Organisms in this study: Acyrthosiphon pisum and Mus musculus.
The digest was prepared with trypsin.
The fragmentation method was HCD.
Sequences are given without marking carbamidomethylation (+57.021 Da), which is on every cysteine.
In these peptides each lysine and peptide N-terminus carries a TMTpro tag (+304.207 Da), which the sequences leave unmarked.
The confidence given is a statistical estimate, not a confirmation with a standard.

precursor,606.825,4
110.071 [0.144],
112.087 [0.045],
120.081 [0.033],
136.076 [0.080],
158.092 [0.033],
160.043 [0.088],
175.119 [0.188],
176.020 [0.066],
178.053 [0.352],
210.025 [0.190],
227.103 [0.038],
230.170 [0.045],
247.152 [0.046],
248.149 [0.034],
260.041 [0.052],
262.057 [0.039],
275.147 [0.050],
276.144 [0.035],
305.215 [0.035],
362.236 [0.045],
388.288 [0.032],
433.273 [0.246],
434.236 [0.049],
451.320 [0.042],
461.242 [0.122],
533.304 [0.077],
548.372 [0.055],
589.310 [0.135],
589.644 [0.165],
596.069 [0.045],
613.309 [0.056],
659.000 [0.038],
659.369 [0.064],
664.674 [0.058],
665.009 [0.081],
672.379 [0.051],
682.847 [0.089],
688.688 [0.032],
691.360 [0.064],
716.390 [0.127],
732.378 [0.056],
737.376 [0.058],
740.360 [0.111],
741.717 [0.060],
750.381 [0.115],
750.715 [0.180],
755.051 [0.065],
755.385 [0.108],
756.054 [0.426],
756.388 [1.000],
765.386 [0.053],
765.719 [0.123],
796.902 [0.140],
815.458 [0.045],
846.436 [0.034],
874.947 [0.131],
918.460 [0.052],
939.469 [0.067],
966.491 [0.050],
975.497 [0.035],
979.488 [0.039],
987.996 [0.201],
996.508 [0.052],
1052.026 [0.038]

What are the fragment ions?
y1 +R 175.12, y4 +GTT 434.24, y5 +V 533.30, y10(2+) 613.31, y11(2+) +R 691.36, y11(3+) 461.24, y15(3+) 589.31, y17(2+) +PE 996.51, y17(3+) 664.67, b1 +G 362.24, b2 +A 433.27, b4 +PE 659.37, b5 +G 716.39, b6 +V 815.46, b11(2+) 737.38, y1-NH3 158.09, y6-NH3 672.38, y11-NH3(2+) 682.85, y12-NH3(2+) 740.36, y13-NH3(2+) 796.90, y14-NH3(2+) 846.44, y15-NH3(2+) 874.95, y16-NH3(2+) 939.47, y17-NH3(2+) 988.00, Imm-R-NH3 112.09, Imm-Y 136.08, intact tag 305.22, y15(3+) isotope 589.64, y17(3+) isotope 665.01

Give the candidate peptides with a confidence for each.
GAPEGVIDRCNYVRVGTTR, confident

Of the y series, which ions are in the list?
y1, y4, y5, y10, y11, y15 and y17.

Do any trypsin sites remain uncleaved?
The enzyme failed to cut after R9 and R14, giving a count of 2.